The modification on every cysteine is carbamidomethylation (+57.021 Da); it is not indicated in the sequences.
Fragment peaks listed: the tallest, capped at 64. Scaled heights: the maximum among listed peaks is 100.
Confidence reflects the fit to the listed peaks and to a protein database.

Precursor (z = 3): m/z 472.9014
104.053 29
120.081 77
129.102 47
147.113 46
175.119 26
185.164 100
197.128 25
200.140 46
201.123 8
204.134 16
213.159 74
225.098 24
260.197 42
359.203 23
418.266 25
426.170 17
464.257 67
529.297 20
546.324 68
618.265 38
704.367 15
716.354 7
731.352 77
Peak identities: y1 +K at 147.113 | y2 +L at 260.197 | y4 +AS at 418.266 | y5 +Q at 546.324 | b2 +SH at 225.098 | b4 +NS at 426.170 | y1-18 at 129.102 | y4-17^2+ at 201.123 | y5-17 at 529.297 | immonium M at 104.053
Sequence: SHNSMNSLQASLK - 99%
Modifications: none
Intensity explained: 36%
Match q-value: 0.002
Protein's organism: Pseudomonas putida
Neutral mass: 1415.682 Da
Stretches of unproven order: S1-H2, N3-S4, M5-L8, A10-S11

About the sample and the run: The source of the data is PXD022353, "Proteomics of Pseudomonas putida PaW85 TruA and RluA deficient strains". This sample is of Pseudomonas putida KT2440 origin. The proteins underwent trypsin digestion. Mass spectrometer: LTQ Orbitrap XL.